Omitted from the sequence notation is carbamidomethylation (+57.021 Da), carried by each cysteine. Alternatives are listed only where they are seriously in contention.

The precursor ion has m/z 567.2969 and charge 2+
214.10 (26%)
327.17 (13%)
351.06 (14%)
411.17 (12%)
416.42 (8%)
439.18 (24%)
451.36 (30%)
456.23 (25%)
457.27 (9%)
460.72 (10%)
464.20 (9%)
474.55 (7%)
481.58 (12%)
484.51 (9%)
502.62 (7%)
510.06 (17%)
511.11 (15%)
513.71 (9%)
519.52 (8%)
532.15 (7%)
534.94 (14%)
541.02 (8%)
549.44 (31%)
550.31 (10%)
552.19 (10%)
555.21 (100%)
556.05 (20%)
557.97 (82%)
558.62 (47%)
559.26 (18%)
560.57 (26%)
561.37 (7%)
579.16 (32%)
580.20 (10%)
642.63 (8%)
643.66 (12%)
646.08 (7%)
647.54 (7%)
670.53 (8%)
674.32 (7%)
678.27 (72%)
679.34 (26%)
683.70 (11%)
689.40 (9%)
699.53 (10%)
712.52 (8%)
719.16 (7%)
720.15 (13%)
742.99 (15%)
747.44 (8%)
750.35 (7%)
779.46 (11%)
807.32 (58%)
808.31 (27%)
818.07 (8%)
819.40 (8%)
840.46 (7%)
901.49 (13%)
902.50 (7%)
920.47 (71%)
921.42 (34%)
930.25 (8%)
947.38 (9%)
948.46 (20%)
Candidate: VNLEVDIM[+15.9949]GK
P(correct): 99%
PTMs: oxidation on M8; Chemical formula: C48H84N12O17S; Matched intensity: 56%; Backbone bonds with an ion: 7 of 9; Measured neutral mass: 1132.579 Da; Order not shown by the fragments: V1-N2, G9-K10
Marked peaks:
b2 214.10
b3 327.17
y3 351.06
b4-NH3 439.18
b4 456.23
b4 isotope 457.27
y8^2 460.72
y4 464.20
b5 555.21
b5 isotope 556.05
precursor-H2O^2 557.97
y5 579.16
y5 isotope 580.20
y6 678.27
y6 isotope 679.34
y7 807.32
y7 isotope 808.31
y8 920.47
y8 isotope 921.42
b8 930.25

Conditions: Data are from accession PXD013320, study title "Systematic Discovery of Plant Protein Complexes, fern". Source organism: Ceratopteris richardii. Conditions of this sample: run type: fraction series; material: frond extract; extract: native extract, size exclusion chromatography. The peptides result from digestion with trypsin. Source instrument: Orbitrap Fusion. MS2 resolution: low (0.5 m/z tolerance).